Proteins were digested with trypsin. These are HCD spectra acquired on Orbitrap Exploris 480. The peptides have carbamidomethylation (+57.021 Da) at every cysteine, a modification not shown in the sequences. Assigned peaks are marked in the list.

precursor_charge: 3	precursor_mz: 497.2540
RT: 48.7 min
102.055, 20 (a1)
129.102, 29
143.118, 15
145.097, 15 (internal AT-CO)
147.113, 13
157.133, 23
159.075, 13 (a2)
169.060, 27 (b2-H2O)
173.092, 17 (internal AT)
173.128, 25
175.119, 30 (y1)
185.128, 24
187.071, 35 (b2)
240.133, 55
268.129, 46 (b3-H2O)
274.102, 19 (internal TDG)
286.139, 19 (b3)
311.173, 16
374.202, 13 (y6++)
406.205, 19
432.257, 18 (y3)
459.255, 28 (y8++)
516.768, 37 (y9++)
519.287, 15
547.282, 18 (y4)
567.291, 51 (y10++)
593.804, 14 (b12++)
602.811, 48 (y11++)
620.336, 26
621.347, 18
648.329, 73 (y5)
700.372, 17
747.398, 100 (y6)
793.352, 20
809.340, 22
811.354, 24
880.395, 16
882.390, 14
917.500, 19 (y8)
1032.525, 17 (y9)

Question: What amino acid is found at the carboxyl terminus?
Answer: Arginine, symbol R.

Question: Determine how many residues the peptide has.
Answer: The peptide is 14 residues long.

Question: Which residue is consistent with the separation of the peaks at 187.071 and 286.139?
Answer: The spacing of 99.068 matches valine (V), whose residue mass is 99.068.

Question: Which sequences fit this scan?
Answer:
  EGVATDGIVTDKER (99%)

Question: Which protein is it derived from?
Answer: Myo-inositol catabolism protein (iolC, Q1MJ70, Rhizobium johnstonii), residues 85 to 98 (shared; other genes: 8).

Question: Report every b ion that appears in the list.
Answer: b2, b3 and b12.